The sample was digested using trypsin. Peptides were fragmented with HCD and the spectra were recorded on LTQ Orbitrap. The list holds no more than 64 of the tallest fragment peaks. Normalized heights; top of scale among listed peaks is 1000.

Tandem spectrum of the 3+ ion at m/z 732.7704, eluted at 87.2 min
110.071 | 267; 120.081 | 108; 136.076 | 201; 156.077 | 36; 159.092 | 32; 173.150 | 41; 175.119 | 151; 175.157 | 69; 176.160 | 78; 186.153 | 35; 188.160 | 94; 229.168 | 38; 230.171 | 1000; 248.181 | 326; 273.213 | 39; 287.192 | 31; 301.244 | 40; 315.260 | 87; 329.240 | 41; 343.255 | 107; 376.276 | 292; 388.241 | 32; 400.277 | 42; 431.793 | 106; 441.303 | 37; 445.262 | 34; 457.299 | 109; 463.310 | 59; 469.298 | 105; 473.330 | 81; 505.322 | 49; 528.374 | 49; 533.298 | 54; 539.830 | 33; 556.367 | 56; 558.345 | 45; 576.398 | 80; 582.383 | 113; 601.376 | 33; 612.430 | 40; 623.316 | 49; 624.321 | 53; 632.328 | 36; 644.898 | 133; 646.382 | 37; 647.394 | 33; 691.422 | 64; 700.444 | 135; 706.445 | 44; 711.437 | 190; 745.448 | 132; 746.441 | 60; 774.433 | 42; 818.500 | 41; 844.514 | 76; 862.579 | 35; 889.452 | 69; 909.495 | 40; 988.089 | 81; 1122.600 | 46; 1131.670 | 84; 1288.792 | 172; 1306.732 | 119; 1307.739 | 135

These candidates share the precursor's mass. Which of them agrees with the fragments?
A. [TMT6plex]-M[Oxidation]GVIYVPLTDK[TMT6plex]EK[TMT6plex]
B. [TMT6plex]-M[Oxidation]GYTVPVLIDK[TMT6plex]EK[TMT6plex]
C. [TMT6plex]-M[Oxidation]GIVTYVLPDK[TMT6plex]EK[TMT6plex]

A.

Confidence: near certain
Peaks accounted for:
136.076	immonium Y
230.171	cleaved tag
376.276	y1
431.793	y3²⁺
469.298	b3-CH4SO
505.322	y2
533.298	b3
539.830	y5²⁺
582.383	b4-CH4SO
644.898	y7²⁺
646.382	b4
711.437	prec-CH4SO³⁺
745.448	b5-CH4SO
844.514	b6-CH4SO
862.579	y3
1288.792	y7